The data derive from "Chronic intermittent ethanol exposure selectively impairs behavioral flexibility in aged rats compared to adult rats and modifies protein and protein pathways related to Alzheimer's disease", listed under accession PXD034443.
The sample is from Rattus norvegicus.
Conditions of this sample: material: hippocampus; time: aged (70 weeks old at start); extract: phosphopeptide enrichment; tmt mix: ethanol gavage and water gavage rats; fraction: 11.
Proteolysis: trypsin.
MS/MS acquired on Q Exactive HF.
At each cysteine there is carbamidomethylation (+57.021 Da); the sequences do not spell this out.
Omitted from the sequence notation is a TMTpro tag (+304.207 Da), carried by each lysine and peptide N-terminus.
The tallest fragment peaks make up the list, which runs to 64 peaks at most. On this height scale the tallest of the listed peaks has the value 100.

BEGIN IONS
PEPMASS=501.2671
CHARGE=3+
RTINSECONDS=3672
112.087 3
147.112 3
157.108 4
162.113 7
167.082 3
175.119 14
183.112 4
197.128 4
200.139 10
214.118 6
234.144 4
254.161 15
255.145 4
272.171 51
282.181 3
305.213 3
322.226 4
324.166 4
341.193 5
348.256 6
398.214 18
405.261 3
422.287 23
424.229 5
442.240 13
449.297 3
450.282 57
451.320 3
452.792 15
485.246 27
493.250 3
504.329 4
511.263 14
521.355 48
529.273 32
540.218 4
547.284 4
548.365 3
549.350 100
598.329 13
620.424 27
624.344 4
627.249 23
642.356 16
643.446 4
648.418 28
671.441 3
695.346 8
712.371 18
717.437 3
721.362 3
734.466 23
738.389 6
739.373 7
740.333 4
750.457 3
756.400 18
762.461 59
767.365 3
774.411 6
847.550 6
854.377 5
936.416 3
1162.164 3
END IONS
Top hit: VLMGGLRDT(ph)R (35%)
Ions assigned: 762.461 (b5) | 529.273 (y4-98) | 648.418 (b3) | 620.424 (a3) | 627.249 (y4) | 756.400 (y7-98) | 642.356 (y5-98) | 175.119 (y1) | 442.240 (int GLRD) | 854.377 (y7) | 157.108 (y1-18) | 740.333 (y5) | 305.213 (whole tag) | 112.087 (imm(R-17))